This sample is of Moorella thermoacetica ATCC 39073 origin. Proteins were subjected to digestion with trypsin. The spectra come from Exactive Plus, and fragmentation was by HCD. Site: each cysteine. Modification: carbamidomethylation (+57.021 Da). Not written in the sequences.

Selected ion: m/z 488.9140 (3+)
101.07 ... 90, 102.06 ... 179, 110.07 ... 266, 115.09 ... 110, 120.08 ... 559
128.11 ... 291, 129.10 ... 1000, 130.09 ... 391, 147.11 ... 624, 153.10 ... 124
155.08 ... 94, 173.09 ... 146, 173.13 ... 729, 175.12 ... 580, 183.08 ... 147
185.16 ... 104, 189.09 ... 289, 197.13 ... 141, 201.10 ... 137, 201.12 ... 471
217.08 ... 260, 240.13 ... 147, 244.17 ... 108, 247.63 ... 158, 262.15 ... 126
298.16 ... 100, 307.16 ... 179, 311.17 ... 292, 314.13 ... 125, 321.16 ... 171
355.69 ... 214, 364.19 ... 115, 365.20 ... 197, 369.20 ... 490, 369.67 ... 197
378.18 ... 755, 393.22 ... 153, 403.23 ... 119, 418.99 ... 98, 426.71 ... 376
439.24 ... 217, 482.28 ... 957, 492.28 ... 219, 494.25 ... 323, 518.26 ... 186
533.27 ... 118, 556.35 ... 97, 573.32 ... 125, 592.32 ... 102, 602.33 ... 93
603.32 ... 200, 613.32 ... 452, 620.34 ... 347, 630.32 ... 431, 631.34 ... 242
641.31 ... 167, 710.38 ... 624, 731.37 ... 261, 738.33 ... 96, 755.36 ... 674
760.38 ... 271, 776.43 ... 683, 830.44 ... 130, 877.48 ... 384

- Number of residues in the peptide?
  The peptide is 12 residues long.

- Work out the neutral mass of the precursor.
  1463.720 Da, i.e. (m/z − 1.00728) × 3.

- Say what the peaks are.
  175.12: y1
369.20: y3
482.28: y4
613.32: y5
307.16: y5++
710.38: y6
355.69: y6++
365.20: b3
494.25: b4
247.63: b4++
641.31: b5
321.16: b5++
755.36: b6
378.18: b6++
426.71: b7++
738.33: b6-NH3
369.67: b6-NH3++
102.06: imm(E)
110.07: imm(H)
120.08: imm(F)

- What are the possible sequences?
  ARHEFNPMLGHR
Posterior probability: 99%

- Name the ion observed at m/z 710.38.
  m/z 710.38, ion y6, the last 6 residues (PMLGHR), charge 1+.

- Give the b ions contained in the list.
  b3, b4, b5, b6 and b7.